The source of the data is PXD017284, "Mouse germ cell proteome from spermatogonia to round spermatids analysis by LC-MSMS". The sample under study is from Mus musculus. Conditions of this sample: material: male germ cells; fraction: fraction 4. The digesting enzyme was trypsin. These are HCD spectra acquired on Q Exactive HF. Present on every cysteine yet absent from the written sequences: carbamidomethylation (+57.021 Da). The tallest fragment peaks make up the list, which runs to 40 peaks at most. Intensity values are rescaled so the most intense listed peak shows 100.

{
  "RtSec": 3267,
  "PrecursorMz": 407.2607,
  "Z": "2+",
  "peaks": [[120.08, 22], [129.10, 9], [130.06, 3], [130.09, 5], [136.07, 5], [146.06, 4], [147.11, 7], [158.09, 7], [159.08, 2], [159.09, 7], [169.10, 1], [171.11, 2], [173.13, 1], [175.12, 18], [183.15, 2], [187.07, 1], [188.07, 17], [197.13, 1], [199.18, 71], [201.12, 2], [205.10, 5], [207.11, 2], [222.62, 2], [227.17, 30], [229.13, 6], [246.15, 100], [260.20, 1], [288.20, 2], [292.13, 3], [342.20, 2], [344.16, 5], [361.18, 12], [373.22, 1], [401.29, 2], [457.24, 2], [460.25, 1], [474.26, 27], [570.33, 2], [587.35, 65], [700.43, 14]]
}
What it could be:
#1 LLILDAR: 99%
Mods: none
Chemical formula: C37H68N10O10
Calculated monoisotopic mass: 812.5120 Da
Precursor mass error: -6.3 ppm
Matched intensity: 77%
Bond coverage: 6 of 6
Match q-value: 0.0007
Precursor neutral mass: 812.507 Da
Order taken from the database: none
Annotation:
y1 175.12
y2 246.15
y3 361.18
y4 474.26
y5 587.35
y6 700.43
b2 227.17
y1-NH3 158.09
y2-NH3 229.13
y3-NH3 344.16
y4-NH3 457.24
y5-NH3 570.33
a2 199.18
internal-DA-CO 159.08
internal-DA 187.07
internal-ILD 342.20